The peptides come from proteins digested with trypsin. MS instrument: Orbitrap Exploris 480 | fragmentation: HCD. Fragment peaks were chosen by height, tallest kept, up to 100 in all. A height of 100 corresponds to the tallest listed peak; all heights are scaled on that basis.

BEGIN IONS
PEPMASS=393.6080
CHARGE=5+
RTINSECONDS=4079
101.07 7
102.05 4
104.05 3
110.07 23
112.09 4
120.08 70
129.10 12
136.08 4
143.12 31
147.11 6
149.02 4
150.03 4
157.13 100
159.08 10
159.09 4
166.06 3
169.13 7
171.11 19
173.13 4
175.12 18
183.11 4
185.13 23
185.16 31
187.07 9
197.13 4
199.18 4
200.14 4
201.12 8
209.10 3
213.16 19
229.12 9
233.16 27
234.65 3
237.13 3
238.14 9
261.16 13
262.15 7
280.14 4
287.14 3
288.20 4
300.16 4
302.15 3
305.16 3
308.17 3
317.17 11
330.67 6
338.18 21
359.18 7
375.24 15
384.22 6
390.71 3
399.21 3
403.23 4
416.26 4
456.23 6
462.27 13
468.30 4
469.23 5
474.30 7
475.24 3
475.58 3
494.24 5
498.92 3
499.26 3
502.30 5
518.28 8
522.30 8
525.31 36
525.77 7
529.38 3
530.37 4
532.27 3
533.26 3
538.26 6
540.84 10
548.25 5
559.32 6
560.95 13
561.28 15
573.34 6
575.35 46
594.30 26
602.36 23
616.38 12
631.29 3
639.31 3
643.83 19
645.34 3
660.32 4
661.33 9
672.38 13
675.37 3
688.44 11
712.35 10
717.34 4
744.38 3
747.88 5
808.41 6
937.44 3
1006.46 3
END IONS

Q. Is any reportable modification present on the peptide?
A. None.

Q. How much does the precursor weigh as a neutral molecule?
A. By the relation M = (m/z − 1.00728) × 5, M is 1963.004 Da.

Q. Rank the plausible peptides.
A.
#1 VAIDAAHVHLFDAESGRR, probability 0.99

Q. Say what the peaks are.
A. 120.08 -> Imm-F; 143.12 -> a2; 594.30 -> y10++; 110.07 -> Imm-H; 338.18 -> y6++; 643.83 -> y11++; 171.11 -> b2; 175.12 -> y1; 561.28 -> y15+++ M+1; 560.95 -> y15+++; 712.35 -> y12++; 238.14 -> y4++; 525.77 -> y9++; 808.41 -> b16-H2O++; 469.23 -> y8++; 747.88 -> y13++; 280.14 -> internal AAH; 300.16 -> internal AID; 102.05 -> Imm-E; 112.09 -> Imm-R-NH3; 475.58 -> y12+++ M+1; 499.26 -> y13+++ M+1; 937.44 -> y8; 475.24 -> y12+++; 498.92 -> y13+++; 308.17 -> internal AHV